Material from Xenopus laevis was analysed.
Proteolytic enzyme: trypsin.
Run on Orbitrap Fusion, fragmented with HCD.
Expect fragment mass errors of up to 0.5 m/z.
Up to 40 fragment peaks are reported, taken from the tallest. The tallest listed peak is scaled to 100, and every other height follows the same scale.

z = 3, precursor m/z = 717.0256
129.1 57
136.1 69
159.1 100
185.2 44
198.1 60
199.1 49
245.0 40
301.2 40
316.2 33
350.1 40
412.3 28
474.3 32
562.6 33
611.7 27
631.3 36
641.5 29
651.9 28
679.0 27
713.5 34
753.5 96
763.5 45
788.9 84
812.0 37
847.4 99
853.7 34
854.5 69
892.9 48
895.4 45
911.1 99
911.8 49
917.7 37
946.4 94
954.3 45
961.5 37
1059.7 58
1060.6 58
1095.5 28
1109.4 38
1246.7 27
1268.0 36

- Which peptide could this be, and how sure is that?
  {"GTGLDEAMEWLVESLKSRQ": "secure"}

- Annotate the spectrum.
  * 631.3 = y5
* 847.4 = y7
* 946.4 = y8
* 1059.7 = y9
* 753.5 = y12(2+)
* 788.9 = y13(2+)
* 853.7 = y14(2+)
* 911.1 = y15(2+)
* 651.9 = b12(2+)
* 129.1 = y1-H2O
* 679.0 = y11-H2O(2+)
* 198.1 = b3-H2O
* 159.1 = immonium W

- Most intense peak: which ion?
  The ion at m/z 159.1 is immonium W, corresponding to the immonium ion of tryptophan.

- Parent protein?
  ADP-ribosylation factor-like protein 1 (arl1.S, A0A8J0UMR3), residues 170 to 188; it is shared, with other genes numbering 3.